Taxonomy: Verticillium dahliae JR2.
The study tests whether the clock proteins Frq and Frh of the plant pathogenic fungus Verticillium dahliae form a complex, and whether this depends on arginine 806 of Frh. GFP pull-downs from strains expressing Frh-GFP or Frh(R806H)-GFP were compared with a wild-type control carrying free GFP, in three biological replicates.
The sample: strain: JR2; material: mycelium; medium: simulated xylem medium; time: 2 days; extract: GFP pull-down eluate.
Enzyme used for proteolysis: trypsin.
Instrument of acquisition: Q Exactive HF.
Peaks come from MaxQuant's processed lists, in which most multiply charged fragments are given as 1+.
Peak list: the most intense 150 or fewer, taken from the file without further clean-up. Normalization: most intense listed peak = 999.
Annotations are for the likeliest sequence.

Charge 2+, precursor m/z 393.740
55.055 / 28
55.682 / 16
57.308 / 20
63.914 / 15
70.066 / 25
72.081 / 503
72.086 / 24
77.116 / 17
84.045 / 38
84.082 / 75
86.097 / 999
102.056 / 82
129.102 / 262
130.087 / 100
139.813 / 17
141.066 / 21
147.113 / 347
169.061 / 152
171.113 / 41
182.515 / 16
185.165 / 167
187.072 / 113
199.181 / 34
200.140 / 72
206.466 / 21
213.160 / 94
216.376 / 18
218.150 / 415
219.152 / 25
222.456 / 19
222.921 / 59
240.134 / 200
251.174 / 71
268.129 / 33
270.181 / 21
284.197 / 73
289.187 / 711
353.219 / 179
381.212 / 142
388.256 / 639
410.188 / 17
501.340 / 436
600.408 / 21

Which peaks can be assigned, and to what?
72.081 [imm V], 84.045 [imm E-H2O], 84.082 [imm K-NH3], 86.097 [imm L/I], 102.056 [a1], 129.102 [y1-H2O], 130.087 [y1-NH3], 147.113 [y1], 169.061 [b2-H2O], 171.113 [int. VA], 185.165 [int. VL-CO], 187.072 [b2], 200.140 [y2-H2O], 213.160 [int. VL], 218.150 [y2], 219.152 [y2+i], 251.174 [y5(2+)], 268.129 [b3-H2O], 270.181 [int. GVL], 284.197 [int. LVA], 289.187 [y3], 381.212 [b4-H2O], 388.256 [y4], 501.340 [y5], 600.408 [y6]

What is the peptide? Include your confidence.
EGVLVAAK (confident)

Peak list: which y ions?
y1, y2, y3, y4, y5 and y6.

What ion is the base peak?
The peak at m/z 86.097 is the ion imm L/I, which here means the immonium ion of leucine or isoleucine.

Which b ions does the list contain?
b2.

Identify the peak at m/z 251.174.
That's y5(2+) at m/z 251.174, in other words the last 5 residues (LVAAK), charge 2+.